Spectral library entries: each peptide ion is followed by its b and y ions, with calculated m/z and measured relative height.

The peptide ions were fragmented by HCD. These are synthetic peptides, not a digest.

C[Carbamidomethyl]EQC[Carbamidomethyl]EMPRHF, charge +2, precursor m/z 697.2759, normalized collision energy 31
166.086	16	y1
290.081	456	b2
303.145	104	y2
418.139	310	b3
459.246	90	y3
488.710	17	y7++
546.207	13	b8++
552.739	118	y8++
556.299	999	y4
578.170	62	b4
614.736	96	b9++
687.340	371	y5
707.212	98	b5
816.382	302	y6
838.253	52	b6
976.413	542	y7
1091.407	95	b8
1104.471	380	y8
1233.514	41	y9

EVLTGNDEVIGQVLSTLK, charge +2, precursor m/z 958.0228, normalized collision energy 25
147.113	72	y1
229.118	388	b2
260.197	77	y2
342.202	208	b3
361.245	125	y3
443.250	173	b4
448.277	400	y4
500.271	36	b5
561.361	270	y5
614.314	42	b6
660.429	206	y6
708.391	8	y13++
729.341	161	b7
736.901	20	y14++
787.425	290	y15++
788.488	97	y7
843.967	451	y16++
845.509	999	y8
858.384	96	b8
893.501	7	y17++
957.452	144	b9
958.593	628	y9
1057.662	295	y10
1070.536	97	b10
1127.558	20	b11
1186.704	187	y11
1255.616	22	b12
1301.731	174	y12
1354.685	37	b13
1415.774	130	y13
1467.769	29	b14
1472.796	402	y14
1573.843	241	y15
1655.849	4	b16
1686.927	37	y16
1768.933	3	b17

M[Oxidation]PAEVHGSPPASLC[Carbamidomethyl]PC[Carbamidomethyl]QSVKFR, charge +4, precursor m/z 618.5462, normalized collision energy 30
175.119	127	y1
245.095	125	b2
316.133	46	b3
322.187	53	y2
341.155	57	b6++
369.666	83	b7++
413.182	221	b8++
445.175	62	b4
450.282	89	y3
461.708	111	b9++
510.234	49	b10++
511.266	614	y8++
517.259	202	y13+++
545.753	91	b11++
549.351	42	y4
549.610	999	y14+++
589.269	147	b12++
591.281	443	y9++
597.627	80	y16+++
636.383	186	y5
643.314	53	y17+++
645.811	51	b13++
647.823	96	y10++
691.339	286	y11++
726.858	176	y12++
743.030	74	y20+++
775.381	786	y21+++
775.384	786	y13++
823.911	485	y14++
825.356	259	b8
867.427	68	y15++
924.472	107	y7
1021.525	490	y8
1181.555	63	y9

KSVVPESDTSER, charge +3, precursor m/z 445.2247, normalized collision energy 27
175.119	85	y1
196.100	3	y3++
216.134	29	b2
246.624	36	y4++
256.166	48	b5++
304.162	55	y2
315.203	93	b3
320.687	26	b6++
347.654	26	y6++
391.194	346	y3
414.271	999	b4
460.701	225	y8++
472.240	10	b9++
492.241	575	y4
511.324	183	b5
607.268	352	y5
640.366	267	b6
694.300	652	y6
727.398	39	b7
823.343	115	y7
842.425	66	b8
920.396	20	y8

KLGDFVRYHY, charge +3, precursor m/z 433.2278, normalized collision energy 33
182.081	634	y1
242.186	55	b2
299.208	12	b3
319.140	390	y2
369.190	33	y5++
408.740	100	b7++
414.235	63	b4
442.724	534	y6++
482.203	99	y3
490.272	23	b8++
500.238	232	y7++
528.749	999	y8++
558.801	87	b9++
561.303	32	b5
585.291	722	y9++
638.305	360	y4
660.372	43	b6
737.373	396	y5
816.473	23	b7
884.441	382	y6
979.536	23	b8
999.468	204	y7
1056.490	574	y8